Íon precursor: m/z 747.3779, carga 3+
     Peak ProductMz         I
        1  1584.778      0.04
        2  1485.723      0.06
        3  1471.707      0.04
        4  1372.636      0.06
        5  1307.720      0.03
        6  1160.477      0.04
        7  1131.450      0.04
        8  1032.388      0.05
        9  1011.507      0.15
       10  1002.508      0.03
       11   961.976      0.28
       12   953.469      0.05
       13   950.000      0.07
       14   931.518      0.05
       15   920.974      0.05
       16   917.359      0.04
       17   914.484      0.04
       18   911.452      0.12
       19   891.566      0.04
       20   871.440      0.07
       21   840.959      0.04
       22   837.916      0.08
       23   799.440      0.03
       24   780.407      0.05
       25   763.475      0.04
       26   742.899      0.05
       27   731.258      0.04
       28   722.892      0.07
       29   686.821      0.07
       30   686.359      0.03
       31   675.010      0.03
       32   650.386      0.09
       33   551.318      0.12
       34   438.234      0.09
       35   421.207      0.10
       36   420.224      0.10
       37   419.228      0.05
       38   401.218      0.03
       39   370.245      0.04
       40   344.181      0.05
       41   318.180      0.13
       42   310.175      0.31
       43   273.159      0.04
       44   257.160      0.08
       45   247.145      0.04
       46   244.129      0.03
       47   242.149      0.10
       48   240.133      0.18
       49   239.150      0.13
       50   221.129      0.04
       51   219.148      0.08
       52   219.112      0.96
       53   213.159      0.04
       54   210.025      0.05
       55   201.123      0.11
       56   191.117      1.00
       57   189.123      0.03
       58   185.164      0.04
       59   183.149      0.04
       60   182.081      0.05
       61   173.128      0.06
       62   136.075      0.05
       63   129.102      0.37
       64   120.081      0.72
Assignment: AFVTFDDHDSVDKIVIQKY (0.99)
Modified residues: none; Elemental formula: C103H154N24O32; Calculated monoisotopic mass: 2239.1161 Da; Backbone bonds with an ion: 14 of 18
Peak identities: 182.08 [y1 +Y] | 310.18 [y2 +K] | 438.23 [y3 +Q] | 551.32 [y4 +I] | 650.39 [y5 +V] | 763.48 [y6 +I] | 891.57 [y7 +K] | 1307.72 [y11] | 722.89 [y12++ +H] | 780.41 [y13++ +D] | 837.92 [y14++ +D] | 911.45 [y15++ +F] | 961.98 [y16++ +T] | 1011.51 [y17++ +V] | 219.11 [b2 +AF] | 318.18 [b3 +V] | 419.23 [b4 +T] | 420.22 [y3-H2O] | 421.21 [y3-NH3] | 953.47 [y16-NH3++] | 1002.51 [y17-H2O++] | 401.22 [b4-H2O] | 191.12 [a2] | 173.13 [VT-CO internal] | 185.16 [IV-CO internal] | 201.12 [VT internal] | 213.16 [IV internal] | 219.15 [FV-CO internal] | 242.15 [IQ internal] | 244.13 [DK internal] | 247.15 [FV internal] | 257.16 [QK internal] | 370.25 [IQK internal] | 120.08 [immonium F] | 136.08 [immonium Y]

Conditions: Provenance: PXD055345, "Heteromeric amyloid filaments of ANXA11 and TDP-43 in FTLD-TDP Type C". The origin of the sample is Homo sapiens. Sample conditions: material: prefrontal cortex, sarkosyl-insoluble filament extract; clinical group: FTLD-TDP type C; extract: sarkosyl-insoluble, chymotrypsin digest; fraction: 2. Protein digestion was performed with chymotrypsin. How were the spectra acquired? On Q Exactive Plus, using HCD.